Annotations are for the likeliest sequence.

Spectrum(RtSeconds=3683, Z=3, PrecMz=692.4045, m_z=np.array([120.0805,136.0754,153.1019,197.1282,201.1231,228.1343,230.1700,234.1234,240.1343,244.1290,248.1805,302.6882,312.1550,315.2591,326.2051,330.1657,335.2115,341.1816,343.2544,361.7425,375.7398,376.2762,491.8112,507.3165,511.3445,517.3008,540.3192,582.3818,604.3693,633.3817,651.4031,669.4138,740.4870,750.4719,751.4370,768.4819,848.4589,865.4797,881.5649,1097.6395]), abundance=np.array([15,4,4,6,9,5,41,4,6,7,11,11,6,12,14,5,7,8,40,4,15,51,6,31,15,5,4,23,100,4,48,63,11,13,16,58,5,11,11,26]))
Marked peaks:
* 120.08 = imm(F)
* 228.13 = int. IN
* 230.17 = cleaved tag
* 240.13 = int. PAA
* 302.69 = y3++
* 312.16 = int. LTD-H2O
* 315.26 = a1
* 330.17 = int. LTD
* 343.25 = b1
* 376.28 = y1
* 507.32 = y2
* 511.34 = b3
* 582.38 = b4
* 604.37 = y3
* 651.40 = b5-H2O
* 669.41 = b5
* 740.49 = a6
* 750.47 = b6-H2O
* 751.44 = y4
* 768.48 = b6
* 848.46 = y5-NH3
* 865.48 = y5
* 881.56 = b7
* 1097.64 = b9
Candidate: [+229.1629]-LPAASVLTDINFPMK[+229.1629]
How sure: 0.99
Close rivals: -
Mods: a TMT 6/10/11-plex tag on the N-terminus and a TMT 6/10/11-plex tag on K15; Chemical formula: C90[13C]8H161N19[15N]2O25S; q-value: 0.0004; Organism: Rattus norvegicus; Measured neutral mass: 2074.192 Da

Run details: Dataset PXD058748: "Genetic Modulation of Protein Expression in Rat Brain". The sample was prepared from Rattus norvegicus. Sample conditions: material: whole brain. The digestion used trypsin. The spectra come from Orbitrap Fusion, and fragmentation was by HCD.